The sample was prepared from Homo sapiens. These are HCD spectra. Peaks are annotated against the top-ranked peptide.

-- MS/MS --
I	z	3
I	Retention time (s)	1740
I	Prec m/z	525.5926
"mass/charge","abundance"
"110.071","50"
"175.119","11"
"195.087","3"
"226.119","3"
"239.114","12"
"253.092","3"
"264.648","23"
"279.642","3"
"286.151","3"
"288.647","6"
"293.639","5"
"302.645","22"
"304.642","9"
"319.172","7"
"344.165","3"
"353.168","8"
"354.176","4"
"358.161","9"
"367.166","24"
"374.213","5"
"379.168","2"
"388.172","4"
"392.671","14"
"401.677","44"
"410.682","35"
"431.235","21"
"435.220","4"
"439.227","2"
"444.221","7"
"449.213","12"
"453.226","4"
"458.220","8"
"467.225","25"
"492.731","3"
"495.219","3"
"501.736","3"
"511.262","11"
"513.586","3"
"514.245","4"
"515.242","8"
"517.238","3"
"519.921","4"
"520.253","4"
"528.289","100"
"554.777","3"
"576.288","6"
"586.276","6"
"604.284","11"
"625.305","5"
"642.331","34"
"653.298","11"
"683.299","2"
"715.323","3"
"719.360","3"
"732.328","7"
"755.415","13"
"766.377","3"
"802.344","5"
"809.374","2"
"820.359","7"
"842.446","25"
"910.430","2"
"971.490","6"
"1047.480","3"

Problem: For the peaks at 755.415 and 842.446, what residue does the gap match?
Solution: The distance between the peaks is 87.031, which fits the residue mass of serine (S), 87.032.

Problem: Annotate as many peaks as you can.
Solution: [(175.119, "y1"), (374.213, "y3"), (431.235, "y4"), (528.289, "y5"), (264.648, "y5++"), (642.331, "y6"), (755.415, "y7"), (842.446, "y8"), (971.490, "y9"), (554.777, "y10++"), (719.360, "y13++"), (239.114, "b2"), (467.225, "b4"), (604.284, "b5"), (302.645, "b5++"), (367.166, "b6++"), (820.359, "b7"), (410.682, "b7++"), (1047.480, "b9"), (286.151, "y2-NH3"), (511.262, "y5-NH3"), (625.305, "y6-NH3"), (449.213, "b4-H2O"), (586.276, "b5-H2O"), (293.639, "b5-H2O++"), (358.161, "b6-H2O++"), (802.344, "b7-H2O"), (401.677, "b7-H2O++"), (458.220, "b8-H2O++"), (515.242, "b9-H2O++"), (439.227, "a4"), (576.288, "a5"), (519.921, "precursor-NH3+++"), (226.119, "internal-PGA"), (253.092, "internal-DH"), (354.176, "internal-PGAQ"), (495.219, "internal-LDHE"), (110.071, "immonium H"), (520.253, "precursor-NH3+++ iso1")]

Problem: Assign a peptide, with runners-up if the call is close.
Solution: HTLDHESLNPGAQR
Match probability: 99%